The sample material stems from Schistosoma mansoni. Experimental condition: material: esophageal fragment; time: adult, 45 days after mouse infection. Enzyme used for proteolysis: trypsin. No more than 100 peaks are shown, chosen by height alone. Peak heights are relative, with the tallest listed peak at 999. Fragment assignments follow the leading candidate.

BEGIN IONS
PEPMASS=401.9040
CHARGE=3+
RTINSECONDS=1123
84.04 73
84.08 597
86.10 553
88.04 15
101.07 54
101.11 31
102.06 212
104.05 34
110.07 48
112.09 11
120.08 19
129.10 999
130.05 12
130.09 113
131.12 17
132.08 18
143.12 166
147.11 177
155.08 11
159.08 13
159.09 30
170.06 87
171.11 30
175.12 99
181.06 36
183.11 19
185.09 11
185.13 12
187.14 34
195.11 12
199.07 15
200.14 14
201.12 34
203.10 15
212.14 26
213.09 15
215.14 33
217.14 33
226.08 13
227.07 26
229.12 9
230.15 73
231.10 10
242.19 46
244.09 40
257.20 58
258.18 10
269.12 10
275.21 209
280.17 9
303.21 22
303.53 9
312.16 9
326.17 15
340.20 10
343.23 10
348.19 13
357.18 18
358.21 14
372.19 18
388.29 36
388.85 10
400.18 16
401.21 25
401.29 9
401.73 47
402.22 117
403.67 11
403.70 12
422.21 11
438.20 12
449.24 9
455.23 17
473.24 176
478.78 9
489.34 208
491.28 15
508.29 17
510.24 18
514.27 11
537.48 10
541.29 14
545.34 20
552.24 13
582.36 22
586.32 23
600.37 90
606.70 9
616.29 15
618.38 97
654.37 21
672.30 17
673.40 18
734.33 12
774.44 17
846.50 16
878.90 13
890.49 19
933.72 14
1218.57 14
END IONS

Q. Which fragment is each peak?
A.
* 147.11 = y1 +K
* 275.21 = y2 +K
* 388.29 = y3 +L
* 489.34 = y4 +T
* 618.38 = y5 +E
* 846.50 = y7 +DL
* 230.15 = b2 +TK
* 358.21 = b3 +Q
* 473.24 = b4 +D
* 586.32 = b5 +L
* 129.10 = y1-H2O
* 130.09 = y1-NH3
* 257.20 = y2-H2O
* 258.18 = y2-NH3
* 600.37 = y5-H2O
* 478.78 = y8-H2O²⁺
* 212.14 = b2-H2O
* 340.20 = b3-H2O
* 455.23 = b4-H2O
* 343.23 = int(TLK)
* 357.18 = int(QDL)
* 372.19 = int(KQD)
* 84.08 = imm. K-NH3
* 86.10 = imm. L/I
* 88.04 = imm. D
* 101.07 = imm. Q
* 101.11 = imm. K
* 102.06 = imm. E

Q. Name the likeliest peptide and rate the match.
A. TKQDLETLKK - 0.99

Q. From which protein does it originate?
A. Endoplasmic reticulum transmembrane protein (Q15ET3), residues 194 to 203 (other genes whose proteins hold it: 1).

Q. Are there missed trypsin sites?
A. No cut occurred after K2 and K9, so the count is 2.